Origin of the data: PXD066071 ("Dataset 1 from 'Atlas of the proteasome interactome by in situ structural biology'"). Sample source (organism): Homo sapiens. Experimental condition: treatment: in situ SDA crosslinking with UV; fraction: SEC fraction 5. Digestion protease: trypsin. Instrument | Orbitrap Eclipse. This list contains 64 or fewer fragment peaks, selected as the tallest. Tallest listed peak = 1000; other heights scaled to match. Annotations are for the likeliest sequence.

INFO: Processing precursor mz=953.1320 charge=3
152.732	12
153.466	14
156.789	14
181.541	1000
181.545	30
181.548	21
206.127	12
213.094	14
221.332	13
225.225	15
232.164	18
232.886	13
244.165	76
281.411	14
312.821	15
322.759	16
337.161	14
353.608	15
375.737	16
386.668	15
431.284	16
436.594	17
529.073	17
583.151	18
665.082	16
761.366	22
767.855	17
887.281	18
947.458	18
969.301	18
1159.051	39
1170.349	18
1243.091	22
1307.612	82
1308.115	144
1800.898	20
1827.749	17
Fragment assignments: {"y2 +PK": 244.165, "b25++": 1159.051, "b27++ +PA": 1243.091, "b28++ +E": 1307.612, "p-NH3+++": 947.458, "b28++ iso1": 1308.115}
Putative peptide: [+42.0106]-AENGESSGPPRPSRGPAAAQGSAAAPAEPK
Confidence: 60%
Neutral mass: 2856.374 Da